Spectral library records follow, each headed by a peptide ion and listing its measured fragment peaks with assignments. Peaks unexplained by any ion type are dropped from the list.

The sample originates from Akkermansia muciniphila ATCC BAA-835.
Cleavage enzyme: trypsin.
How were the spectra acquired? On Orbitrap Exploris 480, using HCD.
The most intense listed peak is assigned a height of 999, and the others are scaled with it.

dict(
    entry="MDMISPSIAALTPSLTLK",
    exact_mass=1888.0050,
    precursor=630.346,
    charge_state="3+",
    peakList={104.0527: (389, "imm(M)"), 129.1022: (474, "y(1)-H2O"), 147.1133: (83, "y(1)"), 157.1339: (66, "internal-IA-CO"), 167.0817: (101, "internal-SP-H2O"), 173.1289: (94, "internal-IS-CO"), 185.0922: (198, "internal-SP"), 185.1292: (74, "internal-IA"), 187.1442: (78, "internal-LT-CO"), 201.1235: (110, "internal-IS"), 215.1402: (74, "internal-LT"), 219.0816: (84, "a(2)"), 247.0745: (369, "b(2)"), 280.1649: (100, "internal-ISP-H2O"), 298.1768: (74, "internal-ISP"), 329.7117: (171, "y(6)²⁺"), 357.2128: (78, "internal-AALT"), 361.2460: (110, "y(3)"), 369.2119: (84, "internal-PSIA"), 378.1168: (219, "b(3)"), 380.2307: (74, "y(7)²⁺"), 463.2082: (74, "a(4)"), 491.1987: (118, "b(4)"), 578.2311: (141, "b(5)"), 658.4145: (999, "y(6)"), 744.3082: (205, "b(7)-H2O"), 759.4626: (667, "y(7)"), 762.3087: (166, "b(7)"), 854.5397: (77, "y(8)-H2O"), 857.4031: (65, "b(8)-H2O"), 872.5501: (314, "y(8)"), 875.4050: (98, "b(8)"), 925.5816: (70, "y(9)-H2O"), 943.5852: (307, "y(9)"), 946.4376: (89, "b(9)"), 996.6086: (104, "y(10)-H2O"), 1014.6274: (214, "y(10)"), 1017.4808: (80, "b(10)")}
)
Confidence: 0.99